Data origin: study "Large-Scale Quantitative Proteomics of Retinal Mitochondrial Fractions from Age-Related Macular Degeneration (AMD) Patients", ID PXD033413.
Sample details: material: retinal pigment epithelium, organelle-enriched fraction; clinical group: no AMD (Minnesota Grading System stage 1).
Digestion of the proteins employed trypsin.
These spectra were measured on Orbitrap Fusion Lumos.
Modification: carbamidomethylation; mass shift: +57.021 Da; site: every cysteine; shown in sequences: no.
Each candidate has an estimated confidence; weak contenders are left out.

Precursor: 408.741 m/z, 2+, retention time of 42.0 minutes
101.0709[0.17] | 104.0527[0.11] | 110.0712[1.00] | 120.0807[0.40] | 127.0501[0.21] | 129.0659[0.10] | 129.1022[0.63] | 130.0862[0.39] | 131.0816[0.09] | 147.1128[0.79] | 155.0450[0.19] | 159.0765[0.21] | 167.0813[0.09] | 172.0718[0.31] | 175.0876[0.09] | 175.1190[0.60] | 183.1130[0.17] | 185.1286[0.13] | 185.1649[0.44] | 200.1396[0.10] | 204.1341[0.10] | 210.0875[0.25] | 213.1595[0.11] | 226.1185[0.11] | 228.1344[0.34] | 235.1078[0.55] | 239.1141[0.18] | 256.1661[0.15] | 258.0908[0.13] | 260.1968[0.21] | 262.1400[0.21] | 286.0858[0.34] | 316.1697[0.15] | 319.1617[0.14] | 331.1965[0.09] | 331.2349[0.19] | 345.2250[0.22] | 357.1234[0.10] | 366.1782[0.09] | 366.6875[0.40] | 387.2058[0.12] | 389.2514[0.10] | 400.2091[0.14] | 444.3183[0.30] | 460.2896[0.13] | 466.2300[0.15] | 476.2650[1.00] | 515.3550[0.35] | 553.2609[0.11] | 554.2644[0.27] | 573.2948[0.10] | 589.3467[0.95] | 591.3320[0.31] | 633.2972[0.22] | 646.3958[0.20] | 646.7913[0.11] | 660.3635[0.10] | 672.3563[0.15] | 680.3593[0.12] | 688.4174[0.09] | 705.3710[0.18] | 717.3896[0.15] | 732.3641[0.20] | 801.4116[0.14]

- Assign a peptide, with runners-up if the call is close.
  GAVIMAVR (confident, 98%)

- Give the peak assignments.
  175.1190 y1+
345.2250 y3+
476.2650 y4+
589.3467 y5+
688.4174 y6+
129.0659 b2+
228.1344 b3+
101.0709 a2+
200.1396 a3+
316.1697 internal IMA
104.0527 imm(M)